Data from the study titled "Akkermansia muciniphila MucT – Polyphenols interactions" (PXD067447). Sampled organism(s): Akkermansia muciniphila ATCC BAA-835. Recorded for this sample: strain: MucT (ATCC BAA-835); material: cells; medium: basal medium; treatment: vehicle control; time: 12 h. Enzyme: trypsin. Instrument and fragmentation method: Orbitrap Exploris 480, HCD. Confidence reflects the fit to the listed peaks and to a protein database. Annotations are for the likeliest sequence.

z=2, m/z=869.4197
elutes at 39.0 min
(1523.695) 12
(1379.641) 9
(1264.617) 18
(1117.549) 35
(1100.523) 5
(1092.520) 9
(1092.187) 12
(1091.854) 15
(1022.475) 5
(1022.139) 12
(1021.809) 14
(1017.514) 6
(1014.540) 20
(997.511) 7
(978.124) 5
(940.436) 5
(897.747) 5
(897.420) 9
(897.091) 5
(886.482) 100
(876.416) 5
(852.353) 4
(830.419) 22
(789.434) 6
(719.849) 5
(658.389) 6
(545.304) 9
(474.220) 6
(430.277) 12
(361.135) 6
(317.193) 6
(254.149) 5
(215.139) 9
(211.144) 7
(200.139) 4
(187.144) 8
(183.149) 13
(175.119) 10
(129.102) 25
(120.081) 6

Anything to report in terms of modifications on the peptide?
The answer is no.

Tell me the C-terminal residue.
R (arginine).

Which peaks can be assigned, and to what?
175.12,y1+ +R
317.19,y3+ +AA
430.28,y4+ +I
545.30,y5+ +D
658.39,y6+ +L
789.43,y7+ +M
886.48,y8+ +P
1014.54,y9+ +Q
1117.55,y10+ +C
1264.62,y11+ +F
1379.64,y12+ +D
1523.70,y14+ +GS
215.14,b2+ +LT
474.22,b5+ +GSD
852.35,b8+ +FCQ
997.51,y9-NH3+
1100.52,y10-NH3+
254.15,b3-H2O+
187.14,a2+
361.14,int(TGSD)
120.08,Imm-F

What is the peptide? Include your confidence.
LTGSDFCQPMLDIAAR (very strong)

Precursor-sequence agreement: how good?
The calculated m/z equals 869.4186; accordingly, the error equals +1.3 ppm.